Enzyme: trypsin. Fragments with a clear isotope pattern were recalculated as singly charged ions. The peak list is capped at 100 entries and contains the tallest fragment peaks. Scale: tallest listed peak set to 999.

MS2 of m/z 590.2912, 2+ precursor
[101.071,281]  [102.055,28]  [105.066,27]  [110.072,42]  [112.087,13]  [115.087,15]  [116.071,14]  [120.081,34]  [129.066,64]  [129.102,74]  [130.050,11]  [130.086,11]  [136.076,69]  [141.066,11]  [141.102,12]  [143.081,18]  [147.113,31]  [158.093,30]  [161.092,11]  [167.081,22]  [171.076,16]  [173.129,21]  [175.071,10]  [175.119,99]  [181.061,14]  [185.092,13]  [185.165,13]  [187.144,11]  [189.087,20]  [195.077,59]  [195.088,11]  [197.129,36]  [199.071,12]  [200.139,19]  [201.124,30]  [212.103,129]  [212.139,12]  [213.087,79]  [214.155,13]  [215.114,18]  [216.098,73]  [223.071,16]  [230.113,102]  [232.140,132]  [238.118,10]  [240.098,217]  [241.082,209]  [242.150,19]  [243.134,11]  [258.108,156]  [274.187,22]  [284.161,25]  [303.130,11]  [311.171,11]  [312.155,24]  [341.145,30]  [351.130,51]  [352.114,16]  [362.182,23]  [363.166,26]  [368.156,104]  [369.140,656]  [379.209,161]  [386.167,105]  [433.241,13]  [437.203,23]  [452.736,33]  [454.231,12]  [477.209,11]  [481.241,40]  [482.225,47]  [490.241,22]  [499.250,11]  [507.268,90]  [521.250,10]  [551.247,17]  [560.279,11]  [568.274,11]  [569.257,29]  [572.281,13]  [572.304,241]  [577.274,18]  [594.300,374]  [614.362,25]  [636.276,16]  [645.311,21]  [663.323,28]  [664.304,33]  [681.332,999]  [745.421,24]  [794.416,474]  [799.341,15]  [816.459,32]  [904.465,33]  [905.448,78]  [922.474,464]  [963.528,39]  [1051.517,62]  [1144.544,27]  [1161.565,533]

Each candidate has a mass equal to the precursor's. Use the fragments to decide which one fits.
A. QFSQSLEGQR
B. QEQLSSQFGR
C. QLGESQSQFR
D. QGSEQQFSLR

B

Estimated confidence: confident, 99%
Explained peaks: 101.071 a1, 102.055 imm E, 112.087 imm R-17, 120.081 imm F, 158.093 y1-17, 173.129 internal LS-28, 175.071 internal SS, 175.119 y1, 201.124 internal LS, 214.155 internal QL-28, 215.114 y2-17, 216.098 internal SQ, 230.113 a2, 232.140 y2, 240.098 b2-18, 241.082 b2-17, 242.150 internal QL, 258.108 b2, 303.130 internal SSQ, 362.182 y3-17, 363.166 internal SQF, 368.156 b3-18, 369.140 b3-17, 379.209 y3, 386.167 b3, 452.736 y8-18^2+, 481.241 b4-18, 482.225 b4-17, 490.241 y4-17, 499.250 b4, 507.268 y4, 568.274 b5-18, 569.257 b5-17, 577.274 y5-17, 594.300 y5, 663.323 y6-18, 664.304 y6-17, 681.332 y6, 794.416 y7, 904.465 y8-18, 905.448 y8-17, 922.474 y8, 1051.517 y9